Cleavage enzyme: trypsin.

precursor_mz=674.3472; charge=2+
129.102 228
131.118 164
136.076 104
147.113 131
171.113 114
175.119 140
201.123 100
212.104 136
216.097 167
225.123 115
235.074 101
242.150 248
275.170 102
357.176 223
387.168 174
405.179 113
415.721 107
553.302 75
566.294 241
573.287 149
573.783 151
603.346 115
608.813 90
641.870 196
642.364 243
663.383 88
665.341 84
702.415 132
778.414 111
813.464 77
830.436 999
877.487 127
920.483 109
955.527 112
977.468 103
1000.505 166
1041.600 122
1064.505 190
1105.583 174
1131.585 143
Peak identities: b2 = 171.113, y1 = 175.119, internal-GISM(+15.99) = 405.179, y7^2 = 415.721, prec-H2O^2 = 665.341, y7 = 830.436, y8 = 977.468, y9-CH4SO = 1000.505, y9 = 1064.505
Proposed peptides: {"IGISM(+15.99)PTQSLER": 0.90}
PTMs: oxidation on M5; Molecular formula: C56H98N16O20S; Cleavages seen: 5 of 11; Observed mass: 1346.680 Da